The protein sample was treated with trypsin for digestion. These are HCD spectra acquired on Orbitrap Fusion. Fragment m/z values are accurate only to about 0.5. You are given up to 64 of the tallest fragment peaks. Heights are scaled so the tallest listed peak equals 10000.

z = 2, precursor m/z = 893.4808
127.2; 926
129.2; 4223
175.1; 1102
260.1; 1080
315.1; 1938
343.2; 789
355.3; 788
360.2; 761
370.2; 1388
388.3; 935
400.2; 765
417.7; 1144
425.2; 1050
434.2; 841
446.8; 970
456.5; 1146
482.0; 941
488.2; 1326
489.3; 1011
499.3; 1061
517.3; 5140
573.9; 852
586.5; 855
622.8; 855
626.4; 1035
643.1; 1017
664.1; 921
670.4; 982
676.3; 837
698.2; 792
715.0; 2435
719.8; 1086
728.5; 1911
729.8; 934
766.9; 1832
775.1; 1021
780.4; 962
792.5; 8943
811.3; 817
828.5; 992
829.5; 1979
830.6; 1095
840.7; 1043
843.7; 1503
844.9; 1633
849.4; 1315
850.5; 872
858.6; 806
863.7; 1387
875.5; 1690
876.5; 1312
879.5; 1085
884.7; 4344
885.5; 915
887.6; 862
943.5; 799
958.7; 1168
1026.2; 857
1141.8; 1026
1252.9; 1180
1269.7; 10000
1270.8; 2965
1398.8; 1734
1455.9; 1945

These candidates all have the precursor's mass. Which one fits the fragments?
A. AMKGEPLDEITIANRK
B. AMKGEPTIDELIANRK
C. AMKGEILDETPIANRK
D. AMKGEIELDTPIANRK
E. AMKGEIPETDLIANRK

Choose B, AMKGEPTIDELIANRK.

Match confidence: confident, 99%
Peaks accounted for: y1-H2O at 129.2, a2 at 175.1, a4 at 360.2, b4-H2O at 370.2, b4 at 388.3, y3-NH3 at 400.2, y4 at 488.2, b5-H2O at 499.3, b5 at 517.3, a6 at 586.5, b7-NH3 at 698.2, y13 2+ at 728.5, y14 2+ at 792.5, b8 at 828.5, y7 at 843.7, prec-H2O 2+ at 884.7, b9 at 943.5, y8 at 958.7, y11 at 1269.7, y11 isotope at 1270.8, y12 at 1398.8, y13 at 1455.9